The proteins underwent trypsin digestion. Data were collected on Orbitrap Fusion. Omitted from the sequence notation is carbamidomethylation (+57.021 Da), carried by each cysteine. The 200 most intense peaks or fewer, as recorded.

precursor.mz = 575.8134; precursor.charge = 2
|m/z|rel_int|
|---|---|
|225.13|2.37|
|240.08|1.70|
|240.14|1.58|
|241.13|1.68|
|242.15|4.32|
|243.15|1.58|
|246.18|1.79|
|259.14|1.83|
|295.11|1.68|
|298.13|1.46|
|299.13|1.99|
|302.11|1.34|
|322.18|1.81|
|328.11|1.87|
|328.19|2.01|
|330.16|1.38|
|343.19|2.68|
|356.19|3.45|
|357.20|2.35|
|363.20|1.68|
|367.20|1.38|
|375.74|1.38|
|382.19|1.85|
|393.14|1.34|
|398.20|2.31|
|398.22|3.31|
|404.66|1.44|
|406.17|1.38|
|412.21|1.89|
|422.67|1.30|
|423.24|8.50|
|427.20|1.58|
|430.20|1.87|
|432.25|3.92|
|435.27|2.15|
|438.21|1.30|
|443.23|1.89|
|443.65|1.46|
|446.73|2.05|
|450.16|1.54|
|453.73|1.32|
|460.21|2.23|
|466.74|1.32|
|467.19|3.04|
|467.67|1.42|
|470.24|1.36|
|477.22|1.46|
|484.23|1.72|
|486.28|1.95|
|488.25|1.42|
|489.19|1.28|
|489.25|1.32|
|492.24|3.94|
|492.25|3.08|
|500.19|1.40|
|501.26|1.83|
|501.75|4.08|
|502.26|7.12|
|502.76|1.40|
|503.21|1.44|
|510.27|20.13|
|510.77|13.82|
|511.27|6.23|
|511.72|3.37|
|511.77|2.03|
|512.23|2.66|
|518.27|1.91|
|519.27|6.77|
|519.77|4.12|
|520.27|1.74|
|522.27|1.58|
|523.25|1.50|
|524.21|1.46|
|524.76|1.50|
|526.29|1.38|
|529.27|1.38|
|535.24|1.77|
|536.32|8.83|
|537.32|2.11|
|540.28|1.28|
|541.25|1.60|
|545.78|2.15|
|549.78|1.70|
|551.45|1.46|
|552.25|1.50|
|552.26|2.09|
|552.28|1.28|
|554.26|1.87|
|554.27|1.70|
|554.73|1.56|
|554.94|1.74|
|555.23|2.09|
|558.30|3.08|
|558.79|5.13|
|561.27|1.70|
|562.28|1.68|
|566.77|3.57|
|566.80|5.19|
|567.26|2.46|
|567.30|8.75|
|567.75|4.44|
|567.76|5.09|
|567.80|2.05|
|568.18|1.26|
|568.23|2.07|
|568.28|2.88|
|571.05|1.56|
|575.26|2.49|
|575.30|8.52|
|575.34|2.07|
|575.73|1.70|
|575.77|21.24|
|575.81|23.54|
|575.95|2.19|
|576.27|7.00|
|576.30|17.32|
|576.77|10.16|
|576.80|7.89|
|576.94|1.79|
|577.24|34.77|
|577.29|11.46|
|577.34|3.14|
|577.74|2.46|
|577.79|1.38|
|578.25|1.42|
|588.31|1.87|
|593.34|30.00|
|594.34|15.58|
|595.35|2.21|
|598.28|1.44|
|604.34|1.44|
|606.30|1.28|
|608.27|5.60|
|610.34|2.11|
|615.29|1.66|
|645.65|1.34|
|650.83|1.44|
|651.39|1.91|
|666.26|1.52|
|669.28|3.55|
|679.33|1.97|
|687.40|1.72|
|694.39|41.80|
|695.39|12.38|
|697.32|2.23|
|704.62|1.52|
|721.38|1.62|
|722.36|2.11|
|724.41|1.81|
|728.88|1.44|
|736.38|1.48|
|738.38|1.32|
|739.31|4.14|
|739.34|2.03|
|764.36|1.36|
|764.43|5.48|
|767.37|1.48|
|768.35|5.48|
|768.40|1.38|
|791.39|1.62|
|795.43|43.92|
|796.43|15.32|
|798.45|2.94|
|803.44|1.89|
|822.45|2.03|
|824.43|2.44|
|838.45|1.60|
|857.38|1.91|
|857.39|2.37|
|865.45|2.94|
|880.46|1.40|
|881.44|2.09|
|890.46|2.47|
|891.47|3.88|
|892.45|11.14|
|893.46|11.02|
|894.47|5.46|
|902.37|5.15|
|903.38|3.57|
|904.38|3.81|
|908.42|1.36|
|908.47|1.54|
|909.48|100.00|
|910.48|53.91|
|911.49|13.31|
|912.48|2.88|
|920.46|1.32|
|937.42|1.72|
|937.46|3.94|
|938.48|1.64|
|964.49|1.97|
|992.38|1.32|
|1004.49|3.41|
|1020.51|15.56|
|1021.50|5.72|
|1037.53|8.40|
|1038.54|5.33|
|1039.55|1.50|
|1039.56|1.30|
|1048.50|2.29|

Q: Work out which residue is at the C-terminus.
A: It is arginine (R).

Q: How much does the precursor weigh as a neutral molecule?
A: 1149.612 Da. Working: subtract the proton mass 1.00728 from the m/z, then multiply by 2.

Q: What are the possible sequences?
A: IQNTTGLFTR - 0.99

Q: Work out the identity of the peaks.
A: b2-NH3 = 225.13, b2 = 242.15, y2-NH3 = 259.14, b3 = 356.19, y7^2+ = 398.22, y3 = 423.24, y8-NH3^2+ = 446.73, y9-H2O^2+ = 510.27, y9-H2O^2+ M+1 = 510.77, y9-H2O^2+ M+2 = 511.27, y9-H2O^2+ M+3 = 511.77, y9^2+ = 519.27, y9^2+ M+1 = 519.77, y9^2+ M+2 = 520.27, y4 = 536.32, b5-H2O = 540.28, b5 = 558.30, p-H2O^2+ = 566.80, p-NH3^2+ = 567.30, p-NH3^2+ M+1 = 567.80, y5 = 593.34, y5 M+1 = 594.34, b6-NH3 = 598.28, y6 = 694.39, y6 M+1 = 695.39, y7 = 795.43, y7 M+1 = 796.43, y8-H2O = 891.47, y8-NH3 = 892.45, y8-NH3 M+1 = 893.46, y8-NH3 M+2 = 894.47, y8 = 909.48, y8 M+1 = 910.48, y8 M+2 = 911.49, y9-NH3 = 1020.51, y9-NH3 M+1 = 1021.50, y9 = 1037.53, y9 M+1 = 1038.54, y9 M+2 = 1039.55

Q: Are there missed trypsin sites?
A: No missed cleavages.

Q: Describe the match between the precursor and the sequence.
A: Computed m/z 575.8144, giving -1.7 ppm error.